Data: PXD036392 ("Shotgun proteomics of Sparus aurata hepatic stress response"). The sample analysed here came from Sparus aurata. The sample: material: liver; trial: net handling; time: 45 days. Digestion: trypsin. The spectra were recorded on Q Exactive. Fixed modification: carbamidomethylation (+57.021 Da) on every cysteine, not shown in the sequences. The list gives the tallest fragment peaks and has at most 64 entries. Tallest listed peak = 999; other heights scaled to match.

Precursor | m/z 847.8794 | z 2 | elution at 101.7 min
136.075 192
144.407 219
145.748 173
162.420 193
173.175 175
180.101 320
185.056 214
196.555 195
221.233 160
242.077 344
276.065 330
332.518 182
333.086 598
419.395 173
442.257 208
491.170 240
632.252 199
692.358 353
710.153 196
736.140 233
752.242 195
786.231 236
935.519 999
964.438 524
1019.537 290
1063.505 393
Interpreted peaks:
276.065 b2
333.086 b3
632.252 b5
964.438 y9
1063.505 y10
Hits:
- DCGWIVADCTAEGLK	0.90
Monoisotopic mass: 1693.7440 Da; Bond coverage: 4 of 14; Protein: Terpene cyclase/mutase family member (LSS, A0A671U6I8); Residues: 431-445; Organism: Sparus aurata; Observed mass: 1693.744 Da; Order not fixed by the main ion series: D1-C2, W4-I5, A7-K15